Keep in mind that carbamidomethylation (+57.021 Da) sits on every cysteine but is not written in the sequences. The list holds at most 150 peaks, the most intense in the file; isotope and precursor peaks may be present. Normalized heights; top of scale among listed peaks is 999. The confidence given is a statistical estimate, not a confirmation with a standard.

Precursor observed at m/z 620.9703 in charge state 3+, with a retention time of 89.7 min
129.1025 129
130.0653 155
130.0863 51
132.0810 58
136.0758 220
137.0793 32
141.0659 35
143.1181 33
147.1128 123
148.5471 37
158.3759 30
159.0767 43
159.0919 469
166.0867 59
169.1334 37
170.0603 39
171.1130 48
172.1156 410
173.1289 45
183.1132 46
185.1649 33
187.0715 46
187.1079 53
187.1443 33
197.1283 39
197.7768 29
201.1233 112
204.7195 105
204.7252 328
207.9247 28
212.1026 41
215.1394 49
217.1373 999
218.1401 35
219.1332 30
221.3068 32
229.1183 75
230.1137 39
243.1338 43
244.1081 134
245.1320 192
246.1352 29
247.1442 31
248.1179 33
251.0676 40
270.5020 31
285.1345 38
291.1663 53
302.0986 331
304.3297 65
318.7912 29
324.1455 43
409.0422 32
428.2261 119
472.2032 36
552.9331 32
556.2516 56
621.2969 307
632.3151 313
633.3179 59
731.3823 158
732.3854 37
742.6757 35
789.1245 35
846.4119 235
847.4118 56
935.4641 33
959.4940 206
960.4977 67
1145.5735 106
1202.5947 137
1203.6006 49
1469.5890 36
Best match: MLADDLGWIDVGFHGSK - 0.99
Mods: none; Chemical formula: C84H125N21O25S; Monoisotopic mass: 1859.8876 Da; Precursor error: +0.8 ppm; Explained intensity: 60%; Bond coverage: 10 of 16; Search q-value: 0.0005; Observed mass: 1859.889 Da; Cleavage: one end was not made by the enzyme; Residues the ladder does not order: M1-L2, A3-L6, G12-F13, G15-S16
Ion assignments: 129.1025 is y1-H2O | 130.0863 is y1-NH3 | 143.1181 is internal LG-CO | 147.1128 is y1 | 159.0767 is internal AD-CO | 159.0919 is Imm-W | 171.1130 is internal LG | 187.0715 is internal AD | 201.1233 is internal DL-CO | 217.1373 is a2 | 218.1401 is a2 M+1 | 229.1183 is internal DL | 244.1081 is internal GW | 245.1320 is b2 | 246.1352 is b2 M+1 | 285.1345 is internal FH | 291.1663 is y3 | 302.0986 is internal ADD | 428.2261 is y4 | 632.3151 is y6 | 633.3179 is y6 M+1 | 731.3823 is y7 | 732.3854 is y7 M+1 | 846.4119 is y8 | 847.4118 is y8 M+1 | 959.4940 is y9 | 960.4977 is y9 M+1 | 1145.5735 is y10 | 1202.5947 is y11 | 1203.6006 is y11 M+1

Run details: Proteins were subjected to digestion with trypsin. Data were collected on Q Exactive.